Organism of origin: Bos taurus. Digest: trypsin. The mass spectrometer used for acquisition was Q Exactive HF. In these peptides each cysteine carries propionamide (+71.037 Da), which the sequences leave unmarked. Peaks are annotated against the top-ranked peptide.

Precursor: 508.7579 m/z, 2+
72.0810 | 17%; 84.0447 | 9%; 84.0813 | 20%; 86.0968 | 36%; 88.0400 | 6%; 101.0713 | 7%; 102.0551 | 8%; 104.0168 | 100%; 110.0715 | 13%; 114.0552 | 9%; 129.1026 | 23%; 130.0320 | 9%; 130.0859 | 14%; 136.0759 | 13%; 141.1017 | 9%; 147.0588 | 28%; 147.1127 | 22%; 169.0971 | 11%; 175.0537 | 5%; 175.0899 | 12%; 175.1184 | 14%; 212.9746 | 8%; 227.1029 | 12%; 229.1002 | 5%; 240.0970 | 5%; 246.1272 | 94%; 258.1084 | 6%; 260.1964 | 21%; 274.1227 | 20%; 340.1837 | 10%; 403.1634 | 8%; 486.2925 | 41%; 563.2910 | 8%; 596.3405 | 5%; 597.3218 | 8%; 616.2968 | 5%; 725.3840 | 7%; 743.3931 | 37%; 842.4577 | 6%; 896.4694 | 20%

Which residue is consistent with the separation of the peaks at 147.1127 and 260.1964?
Measured gap 113.0837 versus residue mass 113.0841: a match to leucine or isoleucine (L/I).

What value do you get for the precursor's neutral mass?
1015.501 Da [(m/z − 1.00728) × 2].

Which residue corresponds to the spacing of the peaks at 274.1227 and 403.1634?
The spacing of 129.0407 matches glutamate (E), whose residue mass is 129.0426.

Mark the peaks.
147.1127 [y1], 260.1964 [y2], 486.2925 [y4], 743.3931 [y6], 842.4577 [y7], 274.1227 [b2], 403.1634 [b3], 129.1026 [y1-H2O], 130.0859 [y1-NH3], 596.3405 [y5-H2O], 597.3218 [y5-NH3], 725.3840 [y6-H2O], 147.0588 [a1], 246.1272 [a2], 227.1029 [int. PE], 240.0970 [int. EQ-H2O], 258.1084 [int. EQ], 340.1837 [int. PEL], 72.0810 [imm V], 84.0447 [imm E-H2O], 84.0813 [imm K-NH3], 86.0968 [imm L/I], 101.0713 [imm Q], 102.0551 [imm E]

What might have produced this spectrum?
CVEQPELK
Estimated probability: 99%

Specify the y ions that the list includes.
y1, y2, y4, y6 and y7.

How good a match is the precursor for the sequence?
Computed m/z 508.7577, giving +0.4 ppm error.

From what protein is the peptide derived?
Sortilin (SORT1, A0A3Q1MFM8), residues 733 to 740.

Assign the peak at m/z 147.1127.
The peak at m/z 147.1127 comes from y1, that is, the last residue (K), charge 1+.